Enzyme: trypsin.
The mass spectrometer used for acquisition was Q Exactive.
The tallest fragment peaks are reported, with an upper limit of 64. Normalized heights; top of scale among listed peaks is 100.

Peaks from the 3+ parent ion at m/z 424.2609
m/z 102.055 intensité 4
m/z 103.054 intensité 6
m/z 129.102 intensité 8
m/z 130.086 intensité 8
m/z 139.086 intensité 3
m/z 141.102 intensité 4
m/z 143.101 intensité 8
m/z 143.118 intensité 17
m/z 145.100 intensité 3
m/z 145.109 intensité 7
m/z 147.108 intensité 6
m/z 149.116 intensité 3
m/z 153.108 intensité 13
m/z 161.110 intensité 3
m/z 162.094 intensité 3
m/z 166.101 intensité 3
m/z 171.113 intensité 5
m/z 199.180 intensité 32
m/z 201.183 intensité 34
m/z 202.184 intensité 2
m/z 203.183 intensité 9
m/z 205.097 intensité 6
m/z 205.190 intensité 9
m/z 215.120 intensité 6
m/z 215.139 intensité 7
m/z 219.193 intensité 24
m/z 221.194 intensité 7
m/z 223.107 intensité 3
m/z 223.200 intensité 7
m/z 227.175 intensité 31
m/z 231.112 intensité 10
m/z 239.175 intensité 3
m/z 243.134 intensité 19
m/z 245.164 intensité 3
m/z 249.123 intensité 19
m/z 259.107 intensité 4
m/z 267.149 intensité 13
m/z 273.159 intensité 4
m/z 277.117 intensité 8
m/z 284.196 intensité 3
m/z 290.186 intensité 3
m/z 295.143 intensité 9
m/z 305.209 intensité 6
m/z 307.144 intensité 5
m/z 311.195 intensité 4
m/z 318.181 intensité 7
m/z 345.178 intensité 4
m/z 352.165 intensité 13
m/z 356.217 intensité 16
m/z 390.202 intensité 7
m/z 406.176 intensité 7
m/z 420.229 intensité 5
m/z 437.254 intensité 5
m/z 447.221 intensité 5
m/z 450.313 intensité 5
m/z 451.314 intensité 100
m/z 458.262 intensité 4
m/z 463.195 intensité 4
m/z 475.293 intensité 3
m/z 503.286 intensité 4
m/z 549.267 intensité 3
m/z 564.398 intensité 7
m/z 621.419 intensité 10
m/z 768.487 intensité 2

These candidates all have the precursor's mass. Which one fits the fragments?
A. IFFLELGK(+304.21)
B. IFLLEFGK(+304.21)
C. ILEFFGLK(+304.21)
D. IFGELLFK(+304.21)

Answer: C
Matched b and y fragment ions: 2 for A, 1 for B, 7 for C and 3 for D.

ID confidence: 99%
Peak identities: E immonium = 102.055, a2 = 199.180, b2 = 227.175, cleaved tag = 305.209, int(FGL) = 318.181, int(FFG) = 352.165, b3 = 356.217, int(LEF) = 390.202, y1 = 451.314, b4 = 503.286, y2 = 564.398, y3 = 621.419, y4 = 768.487